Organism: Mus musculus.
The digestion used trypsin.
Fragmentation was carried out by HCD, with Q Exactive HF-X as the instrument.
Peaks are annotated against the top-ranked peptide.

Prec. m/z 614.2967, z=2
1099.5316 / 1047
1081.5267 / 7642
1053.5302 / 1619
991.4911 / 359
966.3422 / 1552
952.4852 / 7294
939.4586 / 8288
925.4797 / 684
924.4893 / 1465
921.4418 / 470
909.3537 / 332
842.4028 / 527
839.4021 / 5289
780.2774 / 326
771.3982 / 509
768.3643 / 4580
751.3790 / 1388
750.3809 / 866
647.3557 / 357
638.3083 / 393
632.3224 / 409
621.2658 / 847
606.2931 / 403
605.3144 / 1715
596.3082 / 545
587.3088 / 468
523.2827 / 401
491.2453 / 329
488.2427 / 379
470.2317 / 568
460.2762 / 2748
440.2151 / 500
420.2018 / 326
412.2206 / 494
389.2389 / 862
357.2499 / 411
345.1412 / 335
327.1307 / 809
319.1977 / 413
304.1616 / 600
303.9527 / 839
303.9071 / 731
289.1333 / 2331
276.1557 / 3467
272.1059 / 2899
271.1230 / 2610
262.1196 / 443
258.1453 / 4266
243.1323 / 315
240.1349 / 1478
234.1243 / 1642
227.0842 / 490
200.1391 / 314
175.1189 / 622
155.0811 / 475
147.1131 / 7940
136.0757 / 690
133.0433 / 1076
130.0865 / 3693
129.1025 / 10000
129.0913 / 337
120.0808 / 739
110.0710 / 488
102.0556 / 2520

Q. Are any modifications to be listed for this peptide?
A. Affirmative: carbamidomethylation on C1.

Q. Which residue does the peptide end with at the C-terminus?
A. That is lysine (K).

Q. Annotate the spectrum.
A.
- 120.08: F immonium
- 129.10: y1-H2O
- 130.09: y1-NH3
- 133.04: a1
- 147.11: y1
- 271.12: b2-H2O
- 272.11: b2-NH3
- 289.13: b2
- 319.20: y3
- 345.14: int(GDAT)
- 470.23: y9^2
- 491.25: y5
- 621.27: int(PGFFGD)
- 638.31: y6
- 768.36: y7-NH3
- 842.40: y8
- 921.44: y9-H2O
- 939.46: y9

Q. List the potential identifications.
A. C[+57.0215]KPGFFGDATK
ID confidence: 99%

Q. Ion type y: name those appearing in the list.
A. y1, y3, y5, y6, y8 and y9.

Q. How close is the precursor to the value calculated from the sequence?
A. Calculated m/z: 614.2950; error: +2.8 ppm.

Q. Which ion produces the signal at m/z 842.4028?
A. m/z 842.4028, ion y8, the last 8 residues (GFFGDATK), charge 1+.

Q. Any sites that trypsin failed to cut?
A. No, none.